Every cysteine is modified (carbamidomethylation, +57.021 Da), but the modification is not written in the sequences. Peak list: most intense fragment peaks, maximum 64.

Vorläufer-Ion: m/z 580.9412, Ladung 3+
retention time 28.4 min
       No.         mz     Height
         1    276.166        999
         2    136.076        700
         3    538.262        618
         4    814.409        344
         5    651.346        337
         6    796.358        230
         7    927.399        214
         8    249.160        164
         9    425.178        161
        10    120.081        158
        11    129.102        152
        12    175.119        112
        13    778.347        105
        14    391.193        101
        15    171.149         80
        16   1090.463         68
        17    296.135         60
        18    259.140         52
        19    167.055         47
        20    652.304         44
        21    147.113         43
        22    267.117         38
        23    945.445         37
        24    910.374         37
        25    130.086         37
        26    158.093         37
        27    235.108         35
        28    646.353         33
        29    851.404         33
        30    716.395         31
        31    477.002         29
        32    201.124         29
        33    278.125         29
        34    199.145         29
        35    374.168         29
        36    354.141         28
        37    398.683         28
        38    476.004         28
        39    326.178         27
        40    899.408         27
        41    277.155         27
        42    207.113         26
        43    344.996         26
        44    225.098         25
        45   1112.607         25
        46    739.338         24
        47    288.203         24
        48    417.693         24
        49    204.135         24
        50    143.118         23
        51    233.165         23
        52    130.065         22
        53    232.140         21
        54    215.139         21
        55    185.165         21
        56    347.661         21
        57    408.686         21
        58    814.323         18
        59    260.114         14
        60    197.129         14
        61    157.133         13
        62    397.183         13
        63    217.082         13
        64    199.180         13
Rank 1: ASHEINSGMYIFDTR
Match probability: 99%
Alternative assignments: none close
PTMs: none; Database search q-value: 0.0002; Species: Roseburia intestinalis; Observed mass: 1739.802 Da; Order not shown by the fragments: A1-H3, I11-F12
Matched peaks:
175.12	y1
276.17	y2
391.19	y3
651.35	y5
326.18	y5^2+
814.41	y6
945.45	y7
296.14	b3
425.18	b4
538.26	b5
652.30	b6
739.34	b7
796.36	b8
398.68	b8^2+
927.40	b9
1090.46	b10
158.09	y1-NH3
259.14	y2-NH3
374.17	y3-NH3
278.13	b3-H2O
778.35	b8-H2O
910.37	b9-NH3
397.18	a4
899.41	a9
217.08	internal-DT
225.10	internal-SH
249.16	internal-YI-CO
277.16	internal-YI
354.14	internal-SHE
120.08	imm. F
136.08	imm. Y

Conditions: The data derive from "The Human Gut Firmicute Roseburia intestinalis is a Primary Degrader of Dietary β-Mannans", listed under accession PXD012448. Species sampled: Roseburia intestinalis L1-82. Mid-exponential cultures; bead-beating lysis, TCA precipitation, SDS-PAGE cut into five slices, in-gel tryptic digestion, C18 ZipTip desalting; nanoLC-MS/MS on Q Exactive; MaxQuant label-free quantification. The sample: strain: L1-82; genome: PRJNA30005; medium: YCFA with 0.5% acetylated galactoglucomannan; time: mid-exponential phase. The protein sample was treated with trypsin for digestion. The spectra come from Q Exactive, and fragmentation was by HCD.